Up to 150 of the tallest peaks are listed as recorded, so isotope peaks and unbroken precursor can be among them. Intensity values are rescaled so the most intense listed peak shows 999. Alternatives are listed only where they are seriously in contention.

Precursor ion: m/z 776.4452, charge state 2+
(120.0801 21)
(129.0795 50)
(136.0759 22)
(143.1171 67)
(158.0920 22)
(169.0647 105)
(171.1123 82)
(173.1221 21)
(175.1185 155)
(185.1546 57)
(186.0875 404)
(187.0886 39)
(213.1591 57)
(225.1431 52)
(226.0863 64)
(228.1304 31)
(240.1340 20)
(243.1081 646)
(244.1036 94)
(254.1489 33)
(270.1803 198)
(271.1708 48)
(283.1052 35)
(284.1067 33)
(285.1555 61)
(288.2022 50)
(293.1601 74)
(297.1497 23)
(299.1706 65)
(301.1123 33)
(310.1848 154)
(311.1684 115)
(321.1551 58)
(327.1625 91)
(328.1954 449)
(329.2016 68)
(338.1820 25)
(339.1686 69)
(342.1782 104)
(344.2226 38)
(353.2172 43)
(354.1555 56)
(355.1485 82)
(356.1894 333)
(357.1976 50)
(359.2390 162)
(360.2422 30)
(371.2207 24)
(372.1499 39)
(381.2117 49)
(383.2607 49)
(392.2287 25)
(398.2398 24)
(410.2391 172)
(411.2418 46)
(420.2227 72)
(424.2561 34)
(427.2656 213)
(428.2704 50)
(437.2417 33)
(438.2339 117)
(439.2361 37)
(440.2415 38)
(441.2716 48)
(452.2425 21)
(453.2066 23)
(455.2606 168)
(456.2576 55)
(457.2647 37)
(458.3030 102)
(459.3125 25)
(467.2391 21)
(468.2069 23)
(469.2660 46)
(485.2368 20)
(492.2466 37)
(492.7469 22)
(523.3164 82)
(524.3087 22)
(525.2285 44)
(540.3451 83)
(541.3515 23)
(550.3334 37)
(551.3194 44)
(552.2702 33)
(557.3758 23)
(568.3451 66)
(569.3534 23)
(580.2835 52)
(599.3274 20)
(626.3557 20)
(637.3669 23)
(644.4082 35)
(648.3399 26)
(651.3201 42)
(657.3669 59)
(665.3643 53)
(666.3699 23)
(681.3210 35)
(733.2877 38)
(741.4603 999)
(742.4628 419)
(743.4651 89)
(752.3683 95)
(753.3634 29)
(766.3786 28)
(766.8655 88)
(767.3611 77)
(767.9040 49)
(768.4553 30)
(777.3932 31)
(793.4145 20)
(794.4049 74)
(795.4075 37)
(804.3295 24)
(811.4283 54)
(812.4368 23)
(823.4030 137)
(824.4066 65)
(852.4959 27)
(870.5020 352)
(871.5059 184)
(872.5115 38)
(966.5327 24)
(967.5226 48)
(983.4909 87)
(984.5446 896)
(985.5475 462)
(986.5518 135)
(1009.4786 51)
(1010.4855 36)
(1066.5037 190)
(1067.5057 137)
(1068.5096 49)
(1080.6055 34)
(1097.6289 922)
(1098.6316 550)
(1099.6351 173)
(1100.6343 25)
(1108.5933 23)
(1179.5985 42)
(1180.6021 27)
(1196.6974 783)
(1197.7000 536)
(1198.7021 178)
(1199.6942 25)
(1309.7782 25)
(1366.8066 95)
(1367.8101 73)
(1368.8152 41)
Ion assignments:
int(GI-28) 143.1171
a2 158.0920
int(GI) 171.1123
y1 175.1185
b2 186.0875
b2 isotope 187.0886
int(IV) 213.1591
b3 243.1081
int(GIV) 270.1803
y2 288.2022
int(QGI) 299.1706
a4 328.1954
a4 isotope 329.2016
b4-18 338.1820
b4-17 339.1686
b4 356.1894
y3 359.2390
y3 isotope 360.2422
int(QGIV) 398.2398
a5 427.2656
a5 isotope 428.2704
b5-17 438.2339
b5-17 isotope 439.2361
b5 455.2606
y4 458.3030
y5-17 540.3451
y5-17 isotope 541.3515
b6-18 550.3334
b6-17 551.3194
y5 557.3758
b6 568.3451
b6 isotope 569.3534
y6 644.4082
b7-17 665.3643
b7-17 isotope 666.3699
y7 741.4603
y7 isotope 742.4628
y7 2nd isotope 743.4651
b8-18 793.4145
b8-17 794.4049
b8-17 isotope 795.4075
b8 811.4283
b8 isotope 812.4368
y8-18 852.4959
y8 870.5020
y8 isotope 871.5059
y8 2nd isotope 872.5115
y9-18 966.5327
y9-17 967.5226
y9 984.5446
y9 isotope 985.5475
y9 2nd isotope 986.5518
y10-17 1080.6055
y10 1097.6289
y10 isotope 1098.6316
y10 2nd isotope 1099.6351
y10 3rd isotope 1100.6343
y11 1196.6974
y11 isotope 1197.7000
y11 2nd isotope 1198.7021
y12 1309.7782
y13 1366.8066
y13 isotope 1367.8101
y13 2nd isotope 1368.8152
Plausible peptides: {"GQGIVLNEPSVVAIR": "99%"}
Molecular formula: C68H118N20O21
Precursor error: -1.4 ppm
Protein match: Cell shape-determining protein MreB (mreB, P0A9X4)
Protein positions: 28-42
Neutral mass: 1550.876 Da
Order not shown by the fragments: G1-Q2
Further peaks fit a co-eluting peptide: QGNALGWATAGGSGFR, charge 2, m/z 775.38; its peaks: y6 580.2835, y7 651.3201, y8 752.3683, y9 823.4030, y10 1009.4786, y11 1066.5037

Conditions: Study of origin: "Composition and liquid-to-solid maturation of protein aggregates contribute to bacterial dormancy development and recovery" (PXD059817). The sample was taken from Escherichia coli. Conditions of this sample: material: cells; extract: insoluble protein aggregates (detergent-washed pellet). Digestion enzyme: trypsin. Recorded on Q Exactive HF.